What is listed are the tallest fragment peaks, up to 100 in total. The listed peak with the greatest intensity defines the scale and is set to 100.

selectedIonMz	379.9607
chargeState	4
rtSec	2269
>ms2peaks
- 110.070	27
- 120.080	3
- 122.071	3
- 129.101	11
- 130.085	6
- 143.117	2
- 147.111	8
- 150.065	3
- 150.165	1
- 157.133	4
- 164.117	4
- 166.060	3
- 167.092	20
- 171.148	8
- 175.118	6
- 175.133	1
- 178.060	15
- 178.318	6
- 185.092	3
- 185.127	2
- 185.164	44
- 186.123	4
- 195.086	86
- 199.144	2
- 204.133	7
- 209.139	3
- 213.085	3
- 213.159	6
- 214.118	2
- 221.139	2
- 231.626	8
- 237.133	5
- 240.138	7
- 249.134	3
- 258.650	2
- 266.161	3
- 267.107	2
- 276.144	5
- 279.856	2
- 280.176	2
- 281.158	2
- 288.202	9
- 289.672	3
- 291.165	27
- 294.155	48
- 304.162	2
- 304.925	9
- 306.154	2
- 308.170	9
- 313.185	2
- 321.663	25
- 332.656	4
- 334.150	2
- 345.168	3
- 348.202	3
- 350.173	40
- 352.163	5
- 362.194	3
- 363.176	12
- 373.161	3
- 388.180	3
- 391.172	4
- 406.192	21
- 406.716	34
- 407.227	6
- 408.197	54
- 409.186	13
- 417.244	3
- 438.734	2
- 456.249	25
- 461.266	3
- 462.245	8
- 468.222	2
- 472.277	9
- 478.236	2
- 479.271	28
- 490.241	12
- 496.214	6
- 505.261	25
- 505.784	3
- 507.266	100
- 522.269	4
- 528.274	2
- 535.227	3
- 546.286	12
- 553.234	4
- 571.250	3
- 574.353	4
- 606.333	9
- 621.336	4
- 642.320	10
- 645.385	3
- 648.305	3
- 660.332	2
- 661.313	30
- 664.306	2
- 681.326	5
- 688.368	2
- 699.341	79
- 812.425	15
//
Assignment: GHVNVVVIGHVDSGK
Probability correct: 99%
Mods: none
Elemental formula: C66H109N21O20
Monoisotopic mass: 1515.8158 Da
Mass error: -1.4 ppm
Matched intensity: 75%
Bonds covered: 13 of 14
Observed mass: 1515.814 Da
Residues whose order the peaks leave open: G1-H2
Peak labels:
110.070	Imm-H
129.101	y1-18
130.085	y1-17
147.111	y1
167.092	a2
171.148	int(VV-28)
185.164	int(VI-28)
186.123	y2-18
195.086	b2
199.144	int(VV)
204.133	y2
209.139	int(HV-28)
213.159	int(VI)
214.118	int(VN)
237.133	int(HV)
266.161	a3
276.144	b3-18
291.165	y3
294.155	b3
308.170	int(IGH)
313.185	int(VNV)
321.663	y6^2
350.173	y7^2
352.163	int(HVD)
388.180	y4-18
391.172	b4-17
406.192	y4
406.716	y8^2
408.197	b4
456.249	y9^2
479.271	a5
490.241	b5-17
505.261	y5
505.784	y10^2
507.266	b5
606.333	b6
642.320	y6
681.326	y7-18
688.368	b7-17
699.341	y7
812.425	y8

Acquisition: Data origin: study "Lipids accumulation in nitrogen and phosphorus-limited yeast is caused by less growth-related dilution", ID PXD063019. Species in the dataset: Yarrowia lipolytica and Rhodotorula toruloides. Experimental condition: strain: IFO0880; material: cells; method: label-free data-dependent acquisition, Orbitrap Fusion Lumos. Digested with trypsin. Peptides were fragmented with HCD.